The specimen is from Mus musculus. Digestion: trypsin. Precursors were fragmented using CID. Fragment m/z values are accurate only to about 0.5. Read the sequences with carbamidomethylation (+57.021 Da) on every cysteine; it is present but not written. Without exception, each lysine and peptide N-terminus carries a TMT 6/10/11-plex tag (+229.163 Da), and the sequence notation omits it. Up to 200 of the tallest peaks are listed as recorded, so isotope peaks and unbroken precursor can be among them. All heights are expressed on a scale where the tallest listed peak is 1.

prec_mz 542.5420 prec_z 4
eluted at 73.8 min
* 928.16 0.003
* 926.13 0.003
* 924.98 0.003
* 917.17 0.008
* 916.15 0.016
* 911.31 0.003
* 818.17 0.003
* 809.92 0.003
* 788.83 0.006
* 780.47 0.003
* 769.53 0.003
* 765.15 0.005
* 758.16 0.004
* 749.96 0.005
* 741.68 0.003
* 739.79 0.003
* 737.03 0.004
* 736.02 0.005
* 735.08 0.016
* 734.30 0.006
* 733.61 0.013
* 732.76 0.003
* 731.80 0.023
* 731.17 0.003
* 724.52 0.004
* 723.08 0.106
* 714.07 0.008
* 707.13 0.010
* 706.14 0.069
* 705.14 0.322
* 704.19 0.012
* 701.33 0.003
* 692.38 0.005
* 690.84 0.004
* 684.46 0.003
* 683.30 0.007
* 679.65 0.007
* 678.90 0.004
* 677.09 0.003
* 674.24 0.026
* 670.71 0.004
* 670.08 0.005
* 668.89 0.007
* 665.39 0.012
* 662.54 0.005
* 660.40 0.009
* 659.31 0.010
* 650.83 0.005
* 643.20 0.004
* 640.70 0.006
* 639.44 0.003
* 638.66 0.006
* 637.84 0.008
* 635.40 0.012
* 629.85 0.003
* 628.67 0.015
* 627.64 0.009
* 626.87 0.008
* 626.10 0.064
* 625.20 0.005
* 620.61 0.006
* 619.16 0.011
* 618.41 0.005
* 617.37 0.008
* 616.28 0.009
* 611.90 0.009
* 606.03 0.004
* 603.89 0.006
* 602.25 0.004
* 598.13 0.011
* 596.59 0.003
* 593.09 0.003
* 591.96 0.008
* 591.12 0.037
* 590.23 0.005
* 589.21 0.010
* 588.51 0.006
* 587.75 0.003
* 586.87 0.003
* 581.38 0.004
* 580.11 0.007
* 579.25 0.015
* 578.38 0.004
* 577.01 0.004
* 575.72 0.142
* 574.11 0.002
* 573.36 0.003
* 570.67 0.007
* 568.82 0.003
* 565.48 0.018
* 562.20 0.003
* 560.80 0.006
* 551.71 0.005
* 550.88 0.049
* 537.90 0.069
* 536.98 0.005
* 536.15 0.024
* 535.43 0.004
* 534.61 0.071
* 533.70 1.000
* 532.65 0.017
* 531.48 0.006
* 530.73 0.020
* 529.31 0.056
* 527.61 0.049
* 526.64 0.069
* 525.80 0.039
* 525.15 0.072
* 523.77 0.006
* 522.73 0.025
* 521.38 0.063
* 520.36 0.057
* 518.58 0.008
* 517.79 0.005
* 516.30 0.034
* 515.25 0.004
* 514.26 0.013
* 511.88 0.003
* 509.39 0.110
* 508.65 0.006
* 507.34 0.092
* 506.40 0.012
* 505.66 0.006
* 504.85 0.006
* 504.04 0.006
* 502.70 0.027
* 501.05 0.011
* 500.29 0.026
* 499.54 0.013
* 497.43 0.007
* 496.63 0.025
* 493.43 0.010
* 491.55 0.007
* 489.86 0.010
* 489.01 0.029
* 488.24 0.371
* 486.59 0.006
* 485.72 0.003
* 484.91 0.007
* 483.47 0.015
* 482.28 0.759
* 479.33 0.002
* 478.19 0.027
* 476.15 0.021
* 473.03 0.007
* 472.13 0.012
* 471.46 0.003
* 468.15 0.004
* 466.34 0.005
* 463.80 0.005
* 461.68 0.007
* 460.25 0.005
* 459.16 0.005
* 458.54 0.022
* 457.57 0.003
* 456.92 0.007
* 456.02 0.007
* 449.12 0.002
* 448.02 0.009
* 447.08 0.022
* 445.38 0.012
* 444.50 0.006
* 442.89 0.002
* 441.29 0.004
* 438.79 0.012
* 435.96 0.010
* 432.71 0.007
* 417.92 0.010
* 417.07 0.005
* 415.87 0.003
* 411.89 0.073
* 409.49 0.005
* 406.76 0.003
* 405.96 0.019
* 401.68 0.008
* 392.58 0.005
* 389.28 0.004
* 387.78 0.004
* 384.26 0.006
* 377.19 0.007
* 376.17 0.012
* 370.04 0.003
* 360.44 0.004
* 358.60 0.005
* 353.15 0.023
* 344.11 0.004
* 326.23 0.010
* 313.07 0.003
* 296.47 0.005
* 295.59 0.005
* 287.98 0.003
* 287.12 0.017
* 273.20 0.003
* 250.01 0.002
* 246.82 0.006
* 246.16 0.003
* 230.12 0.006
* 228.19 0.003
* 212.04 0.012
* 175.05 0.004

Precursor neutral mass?
2166.139 Da, the result of (m/z minus 1.00728) times 4.

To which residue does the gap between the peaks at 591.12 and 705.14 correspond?
Observed difference: 114.02. Matching residue: asparagine (N). Residue mass: 114.04.

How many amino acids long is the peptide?
Residue count: 17.

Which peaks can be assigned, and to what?
m/z 447.08: y7²⁺
m/z 496.63: y8²⁺
m/z 525.15: y9²⁺
m/z 575.72: y10²⁺
m/z 626.10: y11²⁺
m/z 731.80: y13²⁺
m/z 488.24: y13³⁺
m/z 478.19: b2
m/z 591.12: b3
m/z 705.14: b4
m/z 509.39: b7²⁺
m/z 536.15: y4-H2O
m/z 482.28: y13-H2O³⁺
m/z 723.08: y13-H2O²⁺ or y13-NH3²⁺
m/z 479.33: b2 iso1
m/z 536.98: y4-H2O iso1
m/z 591.96: b3 iso1
m/z 706.14: b4 iso1

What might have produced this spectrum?
FTLNPNTTGVQNPHIER
ID confidence: 99%